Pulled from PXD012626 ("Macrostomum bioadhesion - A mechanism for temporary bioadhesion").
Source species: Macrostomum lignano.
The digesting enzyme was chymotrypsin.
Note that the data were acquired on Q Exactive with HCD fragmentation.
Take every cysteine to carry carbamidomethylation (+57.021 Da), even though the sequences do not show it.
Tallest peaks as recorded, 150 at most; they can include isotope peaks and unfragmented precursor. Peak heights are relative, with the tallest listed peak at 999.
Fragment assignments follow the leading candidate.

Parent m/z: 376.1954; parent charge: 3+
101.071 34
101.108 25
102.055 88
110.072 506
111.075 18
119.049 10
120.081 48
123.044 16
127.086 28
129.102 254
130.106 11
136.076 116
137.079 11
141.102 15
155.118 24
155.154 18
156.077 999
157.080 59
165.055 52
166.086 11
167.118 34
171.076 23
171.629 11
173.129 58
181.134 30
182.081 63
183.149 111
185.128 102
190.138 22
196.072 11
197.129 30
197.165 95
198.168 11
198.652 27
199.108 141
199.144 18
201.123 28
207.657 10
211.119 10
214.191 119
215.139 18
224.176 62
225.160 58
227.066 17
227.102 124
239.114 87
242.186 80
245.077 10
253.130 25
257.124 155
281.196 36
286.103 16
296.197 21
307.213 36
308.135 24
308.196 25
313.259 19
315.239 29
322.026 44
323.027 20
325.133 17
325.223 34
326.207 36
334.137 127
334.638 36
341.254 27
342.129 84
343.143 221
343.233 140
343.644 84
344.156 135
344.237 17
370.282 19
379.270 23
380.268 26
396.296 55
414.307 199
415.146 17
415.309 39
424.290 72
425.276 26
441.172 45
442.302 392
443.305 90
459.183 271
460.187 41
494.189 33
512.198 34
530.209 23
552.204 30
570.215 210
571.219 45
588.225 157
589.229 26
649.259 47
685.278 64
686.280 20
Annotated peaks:
mz,ion
101.11,a1
102.06,Imm-E
110.07,Imm-H
111.08,Imm-H isotope
156.08,y1
157.08,y1 isotope
173.13,internal-TV-CO
197.13,internal-VP
199.11,internal-PE-CO
201.12,internal-TV
214.19,a2
215.14,internal-IT
224.18,b2-H2O
225.16,b2-NH3
227.07,internal-ED-H2O
227.10,internal-PE
239.11,y2-H2O
242.19,b2
245.08,internal-ED
257.12,y2
315.24,a3
325.22,b3-H2O
326.21,b3-NH3
334.14,y6-H2O^2+
334.64,y6-H2O^2+ isotope
342.13,internal-PED
343.14,y6^2+
343.23,b3
343.64,y6^2+ isotope
344.16,y3
344.24,b3 isotope
414.31,a4
415.31,a4 isotope
424.29,b4-H2O
425.28,b4-NH3
441.17,y4-H2O
442.30,b4
443.31,b4 isotope
459.18,y4
460.19,y4 isotope
530.21,internal-PEDST
570.22,y5-H2O
571.22,y5-H2O isotope
588.23,y5
589.23,y5 isotope
685.28,y6
686.28,y6 isotope
Matches:
* KITVPEDSTH (99%)
Mods: none
Elemental formula: C48H79N13O18
Calculated monoisotopic mass: 1125.5666 Da
Explained intensity: 75%
Backbone bonds with an ion: 8 of 9
Measured neutral mass: 1125.564 Da
Residues the ladder does not order: K1-I2